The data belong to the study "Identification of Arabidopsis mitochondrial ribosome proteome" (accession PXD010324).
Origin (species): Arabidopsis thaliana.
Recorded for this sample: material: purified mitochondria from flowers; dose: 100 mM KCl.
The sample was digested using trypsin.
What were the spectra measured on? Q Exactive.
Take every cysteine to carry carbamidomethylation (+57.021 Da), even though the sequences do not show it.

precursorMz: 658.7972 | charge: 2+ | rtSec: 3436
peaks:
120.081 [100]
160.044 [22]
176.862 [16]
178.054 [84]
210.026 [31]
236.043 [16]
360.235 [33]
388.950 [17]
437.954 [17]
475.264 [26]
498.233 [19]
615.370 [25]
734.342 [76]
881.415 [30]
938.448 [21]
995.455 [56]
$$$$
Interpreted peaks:
360.235 y3+
475.264 y4+
734.342 y7+
881.415 y8+
938.448 y9+
995.455 y10+
498.233 y10++
120.081 immonium F
Candidates, best first: {"SSFGGFGSN[+0.9840]DGKR": "98%"}
Modified residues: deamidation on N9
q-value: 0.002
Observed mass: 1315.580 Da
Order not fixed by the main ion series: S1-F3, G7-N9, G11-R13